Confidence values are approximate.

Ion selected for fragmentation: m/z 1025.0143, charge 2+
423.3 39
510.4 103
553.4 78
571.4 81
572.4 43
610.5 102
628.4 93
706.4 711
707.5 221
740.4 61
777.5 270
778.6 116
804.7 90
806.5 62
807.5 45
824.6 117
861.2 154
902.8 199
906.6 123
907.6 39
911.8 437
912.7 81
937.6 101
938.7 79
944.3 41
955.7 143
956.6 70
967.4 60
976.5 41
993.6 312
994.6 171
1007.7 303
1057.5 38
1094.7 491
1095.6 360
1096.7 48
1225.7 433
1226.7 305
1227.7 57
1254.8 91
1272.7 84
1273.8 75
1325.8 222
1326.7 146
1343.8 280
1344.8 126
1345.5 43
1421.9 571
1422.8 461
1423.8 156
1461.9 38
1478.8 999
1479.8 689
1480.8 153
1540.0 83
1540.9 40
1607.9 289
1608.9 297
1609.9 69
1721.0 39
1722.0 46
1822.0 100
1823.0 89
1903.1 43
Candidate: VQTLEGPVMTSEAPVSFEK, probability 99%
Theoretical neutral mass: 2048.0136 Da
Precursor mass error: +0.2 ppm
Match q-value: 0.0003
Interpreted peaks: y3+ 423.3, y4+ 510.4, y6+ 706.4, y7+ 777.5, y8+ 906.6, y9+ 993.6, y10+ 1094.7, y11+ 1225.7, y13+ 1421.9, y14+ 1478.8, y15+ 1607.9, y15++ 804.7, y16+ 1721.0, y16++ 861.2, y17+ 1822.0, y17++ 911.8, b5+ 571.4, b6+ 628.4, b8+ 824.6, b9+ 955.7, b12+ 1272.7, b13+ 1343.8, b15+ 1540.0, b18+ 1903.1, y9-NH3+ 976.5, y14-NH3+ 1461.9, y17-H2O++ 902.8, b5-H2O+ 553.4, b6-H2O+ 610.5, b8-H2O+ 806.5, b9-H2O+ 937.6, b12-H2O+ 1254.8, b13-H2O+ 1325.8, y7+ isotope 778.6, y8+ isotope 907.6, b9+ isotope 956.6, y9+ isotope 994.6, y10+ isotope 1095.6, y11+ isotope 1226.7, b12+ isotope 1273.8, b13+ isotope 1344.8, y13+ isotope 1422.8, y14+ isotope 1479.8, b15+ isotope 1540.9, y16+ isotope 1722.0, y17+ isotope 1823.0

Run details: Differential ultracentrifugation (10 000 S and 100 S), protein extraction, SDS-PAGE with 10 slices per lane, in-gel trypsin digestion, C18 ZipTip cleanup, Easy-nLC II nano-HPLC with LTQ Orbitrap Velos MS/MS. Experimental condition: run type: fraction series; organism: Methanosaeta and Candidatus Velamenicoccus archaeovorus (enrichment culture); material: cells; medium: methanogenic medium with limonene as carbon source; extract: 10 000 S pellet (10kS cells); fraction: gel slice 10. Proteins were subjected to digestion with trypsin. The fragmentation method was CID, and the measurements were made on LTQ Orbitrap Velos. Low-resolution MS/MS; allow 0.5 m/z on fragment masses.